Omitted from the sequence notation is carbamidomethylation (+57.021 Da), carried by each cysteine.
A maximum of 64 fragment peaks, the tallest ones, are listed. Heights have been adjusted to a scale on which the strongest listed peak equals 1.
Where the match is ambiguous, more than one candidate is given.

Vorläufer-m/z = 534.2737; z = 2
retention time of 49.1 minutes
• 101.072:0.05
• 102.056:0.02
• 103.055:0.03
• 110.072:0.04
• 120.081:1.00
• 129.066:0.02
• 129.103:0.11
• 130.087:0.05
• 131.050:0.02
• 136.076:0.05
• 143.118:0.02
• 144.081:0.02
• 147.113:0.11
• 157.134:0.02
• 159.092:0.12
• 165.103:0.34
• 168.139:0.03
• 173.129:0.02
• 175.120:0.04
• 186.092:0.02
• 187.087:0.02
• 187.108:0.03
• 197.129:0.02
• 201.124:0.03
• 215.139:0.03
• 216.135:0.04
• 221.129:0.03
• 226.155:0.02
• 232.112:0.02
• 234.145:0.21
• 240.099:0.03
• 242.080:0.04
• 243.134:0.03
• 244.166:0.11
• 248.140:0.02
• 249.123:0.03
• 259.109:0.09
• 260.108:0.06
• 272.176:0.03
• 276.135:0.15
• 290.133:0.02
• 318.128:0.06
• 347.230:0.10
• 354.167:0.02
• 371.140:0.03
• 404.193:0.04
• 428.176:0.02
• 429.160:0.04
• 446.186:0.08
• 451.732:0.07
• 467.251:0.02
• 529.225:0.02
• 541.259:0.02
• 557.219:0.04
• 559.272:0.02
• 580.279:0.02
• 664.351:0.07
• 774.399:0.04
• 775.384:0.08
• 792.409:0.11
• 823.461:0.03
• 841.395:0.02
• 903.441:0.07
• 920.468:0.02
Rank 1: FQQMWISK (99%)
Formula: C50H74N12O12S; Termini: one end was not made by the enzyme
Fragment matches: 101.07 is imm Q; 120.08 is imm F; 129.10 is y1-H2O; 130.09 is y1-NH3; 147.11 is y1; 159.09 is imm W; 173.13 is int(IS-CO); 201.12 is int(IS); 216.14 is y2-H2O; 232.11 is int(QM-CO); 234.15 is y2; 248.14 is a2; 259.11 is b2-NH3; 260.11 is int(QM); 276.14 is b2; 290.13 is int(MW-CO); 318.13 is int(MW); 347.23 is y3; 404.19 is b3; 446.19 is int(QMW); 451.73 is y7-H2O++; 559.27 is int(QMWI); 664.35 is y5; 774.40 is y6-H2O; 775.38 is y6-NH3; 792.41 is y6; 903.44 is y7-NH3; 920.47 is y7

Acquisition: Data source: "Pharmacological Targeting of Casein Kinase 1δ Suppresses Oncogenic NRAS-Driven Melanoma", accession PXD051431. The sample derives from Homo sapiens. The protease used was trypsin. MS/MS on Q Exactive, fragmentation by HCD.